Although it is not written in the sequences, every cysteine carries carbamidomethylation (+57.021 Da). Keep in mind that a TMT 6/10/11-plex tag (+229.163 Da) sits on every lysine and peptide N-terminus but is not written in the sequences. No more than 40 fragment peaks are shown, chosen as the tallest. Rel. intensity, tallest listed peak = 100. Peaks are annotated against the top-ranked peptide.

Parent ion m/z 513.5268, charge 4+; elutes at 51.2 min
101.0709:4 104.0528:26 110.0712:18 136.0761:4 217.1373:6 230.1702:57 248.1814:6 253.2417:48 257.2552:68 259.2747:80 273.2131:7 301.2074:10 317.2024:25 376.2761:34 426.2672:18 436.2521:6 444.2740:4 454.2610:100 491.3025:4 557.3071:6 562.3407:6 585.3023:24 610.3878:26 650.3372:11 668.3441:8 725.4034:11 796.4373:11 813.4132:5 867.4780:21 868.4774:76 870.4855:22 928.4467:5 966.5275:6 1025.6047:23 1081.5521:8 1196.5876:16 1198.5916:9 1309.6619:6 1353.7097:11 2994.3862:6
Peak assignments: [(454.2610, "b2"), (230.1702, "whole tag"), (376.2761, "y1"), (610.3878, "y3"), (104.0528, "imm(M)"), (317.2024, "b1"), (585.3023, "b3"), (426.2672, "a2"), (110.0712, "imm(H)"), (1353.7097, "y10"), (557.3071, "a3"), (436.2521, "b2-H2O"), (928.4467, "b6"), (813.4132, "b5"), (101.0709, "imm(Q)")]
Top candidate: SHMLDDAQASRPHK
Assignment confidence: 99%
Formula: C81[13C]8H145N25[15N]2O26S
Explained intensity: 44%
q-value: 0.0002
Protein: Heterogeneous nuclear ribonucleoprotein A1/A3 (MGAL_10B015944, A0A8B6D225)
Species: Mytilus galloprovincialis
Observed mass: 2050.078 Da
Stretches of unproven order: A7-R11, P12-H13

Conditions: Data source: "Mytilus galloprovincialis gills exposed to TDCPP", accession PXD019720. Sample: Mytilus galloprovincialis. Conditions of this sample: run type: fraction series; material: gills; mixed conditions: control, solvent control (acetone) and TDCPP 10 µg/L at 7 and 28 days; extract: high pH reversed-phase peptide fraction; fraction: fraction 7. Proteins were subjected to digestion with trypsin. Measured on LTQ Orbitrap Elite.